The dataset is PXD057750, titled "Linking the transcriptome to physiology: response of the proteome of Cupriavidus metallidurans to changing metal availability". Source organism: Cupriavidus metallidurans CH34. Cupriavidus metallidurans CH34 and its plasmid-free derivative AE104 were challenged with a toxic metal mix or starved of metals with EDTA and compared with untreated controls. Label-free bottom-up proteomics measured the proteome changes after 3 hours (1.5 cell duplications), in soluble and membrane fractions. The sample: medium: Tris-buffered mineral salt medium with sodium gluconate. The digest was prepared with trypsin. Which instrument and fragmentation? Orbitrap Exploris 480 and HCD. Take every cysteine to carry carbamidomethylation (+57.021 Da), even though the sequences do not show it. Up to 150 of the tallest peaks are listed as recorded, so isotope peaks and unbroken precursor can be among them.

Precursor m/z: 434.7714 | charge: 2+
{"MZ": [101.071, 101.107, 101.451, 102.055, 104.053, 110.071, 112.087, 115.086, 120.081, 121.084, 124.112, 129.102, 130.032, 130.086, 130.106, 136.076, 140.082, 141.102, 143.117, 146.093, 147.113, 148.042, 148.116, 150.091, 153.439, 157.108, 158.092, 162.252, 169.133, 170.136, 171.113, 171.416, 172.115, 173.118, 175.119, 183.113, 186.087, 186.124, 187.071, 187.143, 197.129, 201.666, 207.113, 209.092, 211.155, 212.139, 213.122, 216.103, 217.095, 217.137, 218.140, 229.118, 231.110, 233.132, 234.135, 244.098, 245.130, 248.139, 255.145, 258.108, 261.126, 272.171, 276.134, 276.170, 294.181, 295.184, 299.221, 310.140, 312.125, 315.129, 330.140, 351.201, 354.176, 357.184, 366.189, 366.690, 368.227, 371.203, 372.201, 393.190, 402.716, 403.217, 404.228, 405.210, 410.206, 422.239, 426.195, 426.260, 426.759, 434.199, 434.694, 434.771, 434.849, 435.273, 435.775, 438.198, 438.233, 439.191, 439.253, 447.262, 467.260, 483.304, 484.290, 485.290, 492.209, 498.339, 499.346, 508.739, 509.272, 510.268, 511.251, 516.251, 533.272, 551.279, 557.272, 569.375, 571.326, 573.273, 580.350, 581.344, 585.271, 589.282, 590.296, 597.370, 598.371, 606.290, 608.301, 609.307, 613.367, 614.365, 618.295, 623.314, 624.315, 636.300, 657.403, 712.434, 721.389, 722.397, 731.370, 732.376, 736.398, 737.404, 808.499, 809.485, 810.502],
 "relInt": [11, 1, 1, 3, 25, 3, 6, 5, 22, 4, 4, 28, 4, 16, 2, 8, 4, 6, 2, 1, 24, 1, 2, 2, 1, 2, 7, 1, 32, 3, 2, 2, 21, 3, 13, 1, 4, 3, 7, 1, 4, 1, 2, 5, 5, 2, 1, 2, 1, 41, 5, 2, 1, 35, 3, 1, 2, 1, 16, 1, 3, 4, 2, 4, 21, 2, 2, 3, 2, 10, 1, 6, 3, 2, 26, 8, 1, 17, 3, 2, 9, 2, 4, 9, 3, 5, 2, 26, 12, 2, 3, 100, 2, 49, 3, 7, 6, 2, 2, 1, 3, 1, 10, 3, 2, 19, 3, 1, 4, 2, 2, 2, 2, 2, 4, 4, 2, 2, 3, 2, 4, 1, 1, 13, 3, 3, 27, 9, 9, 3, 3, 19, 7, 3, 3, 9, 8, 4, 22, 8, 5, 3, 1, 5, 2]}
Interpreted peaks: 112.087 (imm R-NH3), 157.108 (y1-H2O), 158.092 (y1-NH3), 175.119 (y1), 255.145 (y2-NH3), 272.171 (y2), 354.176 (b3-NH3), 368.227 (y3-NH3), 371.203 (b3), 426.260 (prec-NH3^2), 426.759 (prec-NH3^2 iso1), 434.771 (prec^2), 435.273 (prec^2 iso1), 435.775 (prec^2 iso2), 467.260 (b4-NH3), 484.290 (b4), 485.290 (b4 iso1), 498.339 (y4), 499.346 (y4 iso1), 569.375 (a5), 580.350 (b5-NH3), 597.370 (b5), 598.371 (b5 iso1), 613.367 (y5), 614.365 (y5 iso1), 712.434 (y6)
Best candidate: RVDILPR 99%
Modifications: none; Chemical formula: C38H69N13O10; Precursor error: -0.9 ppm; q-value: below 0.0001; Source protein: Adenylosuccinate synthetase (purA, Q1LLK1); Observed mass: 867.528 Da; Order not shown by the fragments: none